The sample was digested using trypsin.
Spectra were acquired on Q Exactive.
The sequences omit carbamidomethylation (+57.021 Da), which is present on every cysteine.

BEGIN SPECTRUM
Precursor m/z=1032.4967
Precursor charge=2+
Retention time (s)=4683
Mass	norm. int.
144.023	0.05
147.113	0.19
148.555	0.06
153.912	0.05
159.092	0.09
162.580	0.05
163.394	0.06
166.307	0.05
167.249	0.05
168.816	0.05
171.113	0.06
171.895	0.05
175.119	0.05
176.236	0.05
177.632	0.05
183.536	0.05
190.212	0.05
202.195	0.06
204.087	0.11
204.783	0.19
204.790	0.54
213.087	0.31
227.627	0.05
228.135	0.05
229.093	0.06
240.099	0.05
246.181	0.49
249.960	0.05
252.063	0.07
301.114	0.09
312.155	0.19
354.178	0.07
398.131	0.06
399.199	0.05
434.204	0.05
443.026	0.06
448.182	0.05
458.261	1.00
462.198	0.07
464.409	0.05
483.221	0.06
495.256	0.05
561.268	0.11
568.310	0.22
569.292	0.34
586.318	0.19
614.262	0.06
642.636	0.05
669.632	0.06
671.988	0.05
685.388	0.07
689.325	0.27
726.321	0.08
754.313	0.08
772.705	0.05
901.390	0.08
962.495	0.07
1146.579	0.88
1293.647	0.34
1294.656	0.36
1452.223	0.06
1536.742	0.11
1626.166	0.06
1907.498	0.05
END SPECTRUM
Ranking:
#1 IGNNEGWFPSNYVQPDVK [confident]
PTMs: none
Formula: C94H134N24O29
Intensity explained: 67%
Cleavages seen: 11 of 17
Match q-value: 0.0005
Neutral mass: 2062.979 Da
Stretches of unproven order: I1-G2, G6-W7, P9-S10, N11-Y12, P15-D16
Matched peaks: 147.113 y1 | 159.092 imm. W | 171.113 b2 | 213.087 PD internal | 228.135 VQ internal | 229.093 NN internal | 246.181 y2 | 301.114 NEG internal | 312.155 PDV internal | 399.199 b4 | 458.261 y4 | 462.198 PSNY internal | 561.268 PSNYV internal | 568.310 y5-H2O | 569.292 y5-NH3 | 586.318 y5 | 685.388 y6 | 689.325 PSNYVQ internal | 754.313 b7-NH3 | 901.390 b8-NH3 | 962.495 y8 | 1146.579 y10 | 1293.647 y11 | 1294.656 y11 isotope | 1536.742 y13